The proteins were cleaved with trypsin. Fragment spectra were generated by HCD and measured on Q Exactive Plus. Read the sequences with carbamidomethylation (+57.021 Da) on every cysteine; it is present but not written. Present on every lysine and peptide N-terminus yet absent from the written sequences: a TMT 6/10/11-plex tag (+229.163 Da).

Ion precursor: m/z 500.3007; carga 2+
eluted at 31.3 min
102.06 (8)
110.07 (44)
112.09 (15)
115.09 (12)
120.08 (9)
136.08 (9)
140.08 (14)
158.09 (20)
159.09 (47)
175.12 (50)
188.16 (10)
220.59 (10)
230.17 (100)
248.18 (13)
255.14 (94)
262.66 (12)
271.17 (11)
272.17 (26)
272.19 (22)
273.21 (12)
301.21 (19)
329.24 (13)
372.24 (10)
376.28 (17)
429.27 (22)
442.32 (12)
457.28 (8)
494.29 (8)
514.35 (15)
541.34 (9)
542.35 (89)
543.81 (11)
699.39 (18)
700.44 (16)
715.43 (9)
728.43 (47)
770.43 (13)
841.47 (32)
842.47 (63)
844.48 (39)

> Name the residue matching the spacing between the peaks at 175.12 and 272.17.
Measured gap 97.05 versus residue mass 97.05: a match to proline (P).

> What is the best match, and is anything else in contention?
AAGLWPR
Probability correct: 99%

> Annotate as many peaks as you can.
imm(R-NH3) = 112.09, y(1)-NH3 = 158.09, imm(W) = 159.09, y(1) = 175.12, cleaved tag = 230.17, y(2)-NH3 = 255.14, y(2) = 272.17, a(1) = 273.21, b(1) = 301.21, b(2) = 372.24, b(3) = 429.27, a(4) = 514.35, b(4) = 542.35, y(6) = 699.39, b(5) = 728.43

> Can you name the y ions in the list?
y1, y2 and y6.

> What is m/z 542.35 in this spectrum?
Assignment for m/z 542.35: b(4), i.e. the first 4 residues (AAGL), charge 1+.